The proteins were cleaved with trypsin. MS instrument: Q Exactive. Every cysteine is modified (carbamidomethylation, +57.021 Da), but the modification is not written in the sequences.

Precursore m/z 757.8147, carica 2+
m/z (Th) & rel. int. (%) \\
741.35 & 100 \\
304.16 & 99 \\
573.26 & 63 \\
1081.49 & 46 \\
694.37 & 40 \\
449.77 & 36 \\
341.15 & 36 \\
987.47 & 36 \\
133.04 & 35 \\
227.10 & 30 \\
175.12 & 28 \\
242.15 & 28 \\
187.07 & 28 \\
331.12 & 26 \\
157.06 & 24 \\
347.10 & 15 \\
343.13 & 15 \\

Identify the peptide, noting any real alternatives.
ADCSPENPAPGDER (prob. 99%)

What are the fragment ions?
y7 at 741.35 | y2 at 304.16 | y5 at 573.26 | y10 at 1081.49 | internal PEN at 341.15 | imm(C(cam)) at 133.04 | internal PE at 227.10 | y1 at 175.12 | b2 at 187.07 | b3 at 347.10

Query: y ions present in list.
y1, y2, y5, y7 and y10.